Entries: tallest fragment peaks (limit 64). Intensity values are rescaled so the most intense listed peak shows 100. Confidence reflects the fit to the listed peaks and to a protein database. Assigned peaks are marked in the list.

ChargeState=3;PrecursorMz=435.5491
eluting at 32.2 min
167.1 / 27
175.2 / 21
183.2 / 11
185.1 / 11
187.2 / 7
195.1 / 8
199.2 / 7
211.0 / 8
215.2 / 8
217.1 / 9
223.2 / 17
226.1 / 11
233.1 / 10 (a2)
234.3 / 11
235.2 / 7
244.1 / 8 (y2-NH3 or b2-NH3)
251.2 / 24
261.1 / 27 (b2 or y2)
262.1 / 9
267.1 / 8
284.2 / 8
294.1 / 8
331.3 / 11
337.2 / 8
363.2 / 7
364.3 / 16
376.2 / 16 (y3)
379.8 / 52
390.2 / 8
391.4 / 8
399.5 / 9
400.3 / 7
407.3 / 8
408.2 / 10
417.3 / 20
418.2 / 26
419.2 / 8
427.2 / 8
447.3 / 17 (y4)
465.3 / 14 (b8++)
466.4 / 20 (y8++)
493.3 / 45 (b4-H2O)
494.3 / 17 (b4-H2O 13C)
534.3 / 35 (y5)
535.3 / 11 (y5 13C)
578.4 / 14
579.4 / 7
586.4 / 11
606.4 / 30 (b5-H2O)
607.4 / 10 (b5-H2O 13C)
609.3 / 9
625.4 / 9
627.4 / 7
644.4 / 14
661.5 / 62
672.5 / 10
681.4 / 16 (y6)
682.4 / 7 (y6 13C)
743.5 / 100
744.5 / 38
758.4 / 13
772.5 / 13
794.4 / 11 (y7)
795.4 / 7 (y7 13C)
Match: EMLHIFSADNK (confidence 99%)
Molecular formula: C57H89N15O18S | Precursor mass error: +1.8 ppm | Intensity explained: 29% | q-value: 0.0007 | Observed mass: 1303.625 Da

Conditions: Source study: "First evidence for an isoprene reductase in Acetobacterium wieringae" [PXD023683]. An anaerobic enrichment culture dominated by Acetobacterium wieringae (with a minor Comamonas sp.) was grown on H2/bicarbonate with or without isoprene to find proteins involved in isoprene reduction to methylbutene. Label-free comparative metaproteomics of replicate cultures from both conditions was combined with metagenome-assembled genomes. The sample: organism: enrichment culture (Acetobacterium wieringae and Comamonas sp.); material: cells; medium: H2/bicarbonate minimal medium; treatment: no isoprene; time: 10 days. Proteins were cut into peptides with trypsin. Instrument: Orbitrap Fusion Lumos (fragmentation by HCD). Expect fragment mass errors of up to 0.5 m/z.